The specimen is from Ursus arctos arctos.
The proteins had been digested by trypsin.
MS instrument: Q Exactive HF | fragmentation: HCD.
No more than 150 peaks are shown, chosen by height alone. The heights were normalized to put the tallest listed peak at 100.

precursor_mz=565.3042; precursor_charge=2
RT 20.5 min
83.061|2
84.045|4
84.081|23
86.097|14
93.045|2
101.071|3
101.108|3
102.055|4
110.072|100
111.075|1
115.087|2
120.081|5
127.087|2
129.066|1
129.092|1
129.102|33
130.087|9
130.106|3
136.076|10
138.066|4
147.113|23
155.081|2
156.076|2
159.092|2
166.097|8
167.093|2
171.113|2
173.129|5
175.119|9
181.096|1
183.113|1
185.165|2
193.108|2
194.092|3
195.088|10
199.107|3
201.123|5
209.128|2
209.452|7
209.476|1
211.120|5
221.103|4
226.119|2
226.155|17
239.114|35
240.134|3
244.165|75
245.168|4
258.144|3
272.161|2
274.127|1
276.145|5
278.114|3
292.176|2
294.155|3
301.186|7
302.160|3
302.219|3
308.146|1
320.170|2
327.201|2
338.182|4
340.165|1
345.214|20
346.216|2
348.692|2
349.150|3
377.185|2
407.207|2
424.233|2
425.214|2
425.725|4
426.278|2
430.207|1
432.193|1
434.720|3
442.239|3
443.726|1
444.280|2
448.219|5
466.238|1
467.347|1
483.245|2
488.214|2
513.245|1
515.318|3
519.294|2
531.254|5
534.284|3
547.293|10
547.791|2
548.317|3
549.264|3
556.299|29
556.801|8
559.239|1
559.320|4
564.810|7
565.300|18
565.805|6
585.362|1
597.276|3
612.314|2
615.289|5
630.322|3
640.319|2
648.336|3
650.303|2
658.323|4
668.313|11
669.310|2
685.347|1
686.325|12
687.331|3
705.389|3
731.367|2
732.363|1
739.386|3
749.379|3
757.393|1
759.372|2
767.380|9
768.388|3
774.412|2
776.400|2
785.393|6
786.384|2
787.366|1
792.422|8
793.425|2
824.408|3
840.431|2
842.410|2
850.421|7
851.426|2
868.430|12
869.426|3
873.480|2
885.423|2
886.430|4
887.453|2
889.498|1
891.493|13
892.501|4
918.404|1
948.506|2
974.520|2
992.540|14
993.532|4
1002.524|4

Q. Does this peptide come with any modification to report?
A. Yes, specifically oxidation to kynurenine on W5.

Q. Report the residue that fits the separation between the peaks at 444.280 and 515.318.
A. A residue mass of 71.037, that of alanine (A), matches the observed gap of 71.038.

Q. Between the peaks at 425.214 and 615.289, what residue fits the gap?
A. Difference 190.075, in line with tryptophan (W) with oxidation to kynurenine (residue mass 190.074).

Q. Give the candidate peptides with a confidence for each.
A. HTVSW[+3.9949]AVTPK (fairly confident, 90%)

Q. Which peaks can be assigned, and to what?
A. 147.113 = y(1), 244.165 = y(2), 345.214 = y(3), 444.280 = y(4), 515.318 = y(5), 705.389 = y(6), 792.422 = y(7), 891.493 = y(8), 992.540 = y(9), 239.114 = b(2), 338.182 = b(3), 425.214 = b(4), 615.289 = b(5), 308.146 = b(5)++, 686.325 = b(6), 785.393 = b(7), 443.726 = b(8)++, 129.102 = y(1)-H2O, 130.087 = y(1)-NH3, 226.155 = y(2)-H2O, 327.201 = y(3)-H2O, 774.412 = y(7)-H2O, 873.480 = y(8)-H2O, 974.520 = y(9)-H2O, 221.103 = b(2)-H2O, 320.170 = b(3)-H2O, 407.207 = b(4)-H2O, 597.276 = b(5)-H2O, 668.313 = b(6)-H2O, 767.380 = b(7)-H2O, 868.430 = b(8)-H2O, 434.720 = b(8)-H2O++, 483.245 = b(9)-H2O++, 211.120 = a(2), 757.393 = a(7), 556.299 = p-H2O++, 565.300 = p++, 171.113 = internal AV, 173.129 = internal TV-CO, 181.096 = internal TP-H2O, 183.113 = internal TV-H2O, 199.107 = internal TP, 201.123 = internal TV, 272.161 = internal AVT, 278.114 = internal SW[+3.9949], 349.150 = internal SW[+3.9949]A, 448.219 = internal VSW[+3.9949]A, 84.081 = K-NH3 immonium, 101.108 = K immonium, 110.072 = H immonium, 159.092 = W immonium, 111.075 = H immonium isotope, 130.106 = y(1)-H2O isotope, 245.168 = y(2) isotope, 346.216 = y(3) isotope, 556.801 = p-H2O++ isotope, 565.805 = p++ isotope, 687.331 = b(6) isotope, 768.388 = b(7)-H2O isotope, 793.425 = y(7) isotope, 869.426 = b(8)-H2O isotope, 892.501 = y(8) isotope

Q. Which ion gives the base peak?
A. You are looking at H immonium at m/z 110.072, which corresponds to the immonium ion of histidine.